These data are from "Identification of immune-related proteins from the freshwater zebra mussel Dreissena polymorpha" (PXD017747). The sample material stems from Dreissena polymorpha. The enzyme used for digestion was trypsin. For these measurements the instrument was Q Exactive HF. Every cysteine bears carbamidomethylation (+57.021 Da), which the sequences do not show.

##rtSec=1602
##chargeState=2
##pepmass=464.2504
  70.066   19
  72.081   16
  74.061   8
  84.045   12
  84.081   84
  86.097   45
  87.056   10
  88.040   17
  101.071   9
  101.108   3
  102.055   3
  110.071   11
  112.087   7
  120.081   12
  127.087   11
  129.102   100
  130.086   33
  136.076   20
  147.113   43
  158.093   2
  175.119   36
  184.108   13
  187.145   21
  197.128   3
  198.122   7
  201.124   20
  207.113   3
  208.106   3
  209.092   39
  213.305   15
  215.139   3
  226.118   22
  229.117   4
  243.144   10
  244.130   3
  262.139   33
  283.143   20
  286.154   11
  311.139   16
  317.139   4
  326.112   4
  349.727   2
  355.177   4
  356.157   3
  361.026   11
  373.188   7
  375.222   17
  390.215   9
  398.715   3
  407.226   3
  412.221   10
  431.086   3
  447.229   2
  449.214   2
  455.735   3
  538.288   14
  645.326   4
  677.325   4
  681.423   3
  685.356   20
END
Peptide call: NKFYLDK
Estimated probability: 99%
Modified residues: none
Theoretical neutral mass: 926.4862 Da
Mass error: +0.1 ppm
Explained intensity: 58%
Backbone bonds with an ion: 6 of 6
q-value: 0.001
Precursor neutral mass: 926.486 Da
Annotated peaks:
* 84.081 = imm. K-NH3
* 86.097 = imm. L/I
* 87.056 = a1+
* 88.040 = imm. D
* 101.108 = imm. K
* 120.081 = imm. F
* 129.102 = y1-H2O+
* 130.086 = y1-NH3+
* 136.076 = imm. Y
* 147.113 = y1+
* 226.118 = b2-NH3+
* 243.144 = b2+
* 244.130 = y2-H2O+
* 262.139 = y2+
* 373.188 = b3-NH3+
* 375.222 = y3+
* 390.215 = b3+
* 398.715 = y6-NH3++
* 407.226 = y6++
* 455.735 = parent-NH3++
* 538.288 = y4+
* 685.356 = y5+